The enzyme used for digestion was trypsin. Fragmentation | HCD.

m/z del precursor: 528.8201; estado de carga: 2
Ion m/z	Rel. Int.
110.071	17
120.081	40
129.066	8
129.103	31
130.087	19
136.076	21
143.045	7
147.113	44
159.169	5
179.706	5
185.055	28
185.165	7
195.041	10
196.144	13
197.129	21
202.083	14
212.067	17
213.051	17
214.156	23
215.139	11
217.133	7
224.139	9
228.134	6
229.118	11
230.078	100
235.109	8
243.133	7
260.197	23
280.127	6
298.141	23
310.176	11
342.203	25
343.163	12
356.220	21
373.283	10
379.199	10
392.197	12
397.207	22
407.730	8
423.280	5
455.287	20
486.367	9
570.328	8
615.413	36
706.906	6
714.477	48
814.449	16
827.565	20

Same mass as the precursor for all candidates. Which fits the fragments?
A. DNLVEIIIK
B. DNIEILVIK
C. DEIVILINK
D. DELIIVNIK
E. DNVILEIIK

A, DNLVEIIIK. b and y ions matched to peaks: 9 for A, 6 for B, 1 for C, 2 for D and 6 for E.

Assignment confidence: 0.99
Peak assignments: 129.103 [y1-H2O], 130.087 [y1-NH3], 147.113 [y1], 202.083 [a2], 212.067 [b2-H2O], 213.051 [b2-NH3], 215.139 [internal-EI-CO], 228.134 [internal-NL], 229.118 [internal-VE], 230.078 [b2], 243.133 [internal-EI], 260.197 [y2], 342.203 [internal-LVE], 343.163 [b3], 356.220 [internal-EII], 373.283 [y3], 455.287 [internal-LVEI], 486.367 [y4], 615.413 [y5], 714.477 [y6], 827.565 [y7]